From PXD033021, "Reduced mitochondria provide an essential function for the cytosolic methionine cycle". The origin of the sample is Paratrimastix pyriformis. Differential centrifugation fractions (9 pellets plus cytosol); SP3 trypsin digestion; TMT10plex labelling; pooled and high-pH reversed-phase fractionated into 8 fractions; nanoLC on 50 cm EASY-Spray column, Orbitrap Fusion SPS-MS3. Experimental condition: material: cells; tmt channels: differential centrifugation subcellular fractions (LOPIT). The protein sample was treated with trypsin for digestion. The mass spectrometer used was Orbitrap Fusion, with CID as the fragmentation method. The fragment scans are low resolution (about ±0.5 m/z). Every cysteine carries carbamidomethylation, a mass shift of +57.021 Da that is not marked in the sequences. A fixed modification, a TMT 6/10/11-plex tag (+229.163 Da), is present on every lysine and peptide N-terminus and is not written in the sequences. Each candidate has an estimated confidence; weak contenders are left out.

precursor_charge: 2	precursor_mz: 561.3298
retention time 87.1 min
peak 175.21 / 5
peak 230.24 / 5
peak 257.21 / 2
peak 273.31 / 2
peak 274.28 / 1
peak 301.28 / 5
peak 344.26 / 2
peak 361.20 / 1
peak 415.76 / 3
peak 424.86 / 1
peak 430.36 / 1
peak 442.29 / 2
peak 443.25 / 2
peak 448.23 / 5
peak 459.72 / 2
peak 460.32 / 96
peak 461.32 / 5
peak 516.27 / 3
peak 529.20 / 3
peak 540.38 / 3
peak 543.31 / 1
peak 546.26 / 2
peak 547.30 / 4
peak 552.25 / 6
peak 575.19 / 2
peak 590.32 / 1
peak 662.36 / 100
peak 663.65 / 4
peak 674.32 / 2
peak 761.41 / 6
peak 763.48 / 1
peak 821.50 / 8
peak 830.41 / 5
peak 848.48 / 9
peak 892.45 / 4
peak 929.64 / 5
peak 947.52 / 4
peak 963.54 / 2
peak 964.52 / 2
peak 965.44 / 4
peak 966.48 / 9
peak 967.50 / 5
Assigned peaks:
y1 175.21
a1 273.31
b1 301.28
y3 361.20
y4-H2O 442.29
b2 448.23
y4 460.32
y4 iso1 461.32
b3-H2O 529.20
b3 547.30
b4 662.36
y6 674.32
b5 761.41
y7 821.50
b6-H2O 830.41
b6 848.48
b7-H2O 929.64
b7 947.52
Peptide: AFVDVSVR 99%
Mods: only the fixed ones
Precursor error: +0.6 ppm
Explained intensity: 80%
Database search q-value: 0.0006
Species: Paratrimastix pyriformis
Precursor neutral mass: 1120.645 Da
Residues the ladder does not order: none